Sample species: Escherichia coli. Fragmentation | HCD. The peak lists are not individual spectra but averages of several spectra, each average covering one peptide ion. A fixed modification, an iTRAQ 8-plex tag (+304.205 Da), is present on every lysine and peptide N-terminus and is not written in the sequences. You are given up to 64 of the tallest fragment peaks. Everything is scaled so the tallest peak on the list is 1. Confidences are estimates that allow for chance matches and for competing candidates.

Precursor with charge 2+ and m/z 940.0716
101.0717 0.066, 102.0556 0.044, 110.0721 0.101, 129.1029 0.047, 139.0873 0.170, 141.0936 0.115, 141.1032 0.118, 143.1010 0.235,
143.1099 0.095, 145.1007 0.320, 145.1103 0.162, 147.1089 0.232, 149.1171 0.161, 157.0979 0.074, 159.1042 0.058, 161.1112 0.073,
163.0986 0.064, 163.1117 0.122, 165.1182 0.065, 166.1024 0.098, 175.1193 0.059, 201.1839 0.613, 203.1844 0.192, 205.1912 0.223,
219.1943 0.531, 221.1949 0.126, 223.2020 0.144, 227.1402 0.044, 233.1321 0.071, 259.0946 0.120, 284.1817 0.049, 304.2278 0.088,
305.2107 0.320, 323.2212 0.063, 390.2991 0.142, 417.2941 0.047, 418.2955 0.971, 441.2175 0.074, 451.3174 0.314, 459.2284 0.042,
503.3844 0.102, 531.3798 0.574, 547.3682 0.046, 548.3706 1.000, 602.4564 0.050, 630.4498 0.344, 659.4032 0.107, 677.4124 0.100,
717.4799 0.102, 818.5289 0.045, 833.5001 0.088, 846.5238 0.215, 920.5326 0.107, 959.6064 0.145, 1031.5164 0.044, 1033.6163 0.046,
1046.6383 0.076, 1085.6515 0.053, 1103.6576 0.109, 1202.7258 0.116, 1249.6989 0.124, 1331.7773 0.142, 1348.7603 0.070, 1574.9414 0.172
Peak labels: 102.0556 -> immonium E, 129.1029 -> int(GV-CO), 157.0979 -> int(GV), 305.2107 -> whole tag, 390.2991 -> a1+, 418.2955 -> b1+, 451.3174 -> y1+, 503.3844 -> a2+, 531.3798 -> b2+, 548.3706 -> y2+, 602.4564 -> a3+, 630.4498 -> b3+, 659.4032 -> y3-H2O+, 677.4124 -> y3+, 717.4799 -> b4+, 818.5289 -> a5+, 833.5001 -> y5+, 846.5238 -> b5+, 920.5326 -> y6+, 959.6064 -> b6+, 1033.6163 -> y7+, 1046.6383 -> b7+, 1085.6515 -> b8-H2O+, 1103.6576 -> b8+, 1202.7258 -> b9+, 1249.6989 -> y9+, 1331.7773 -> b10+, 1348.7603 -> y10+
Likeliest peptide: LLVSELSGVEPK
Probability correct: 0.99
Chemical formula: C71[13C]14H147N19[15N]2O25 | Calculated monoisotopic mass: 1878.1287 Da | Backbone bonds with an ion: 11 of 11 | Residues the ladder does not order: none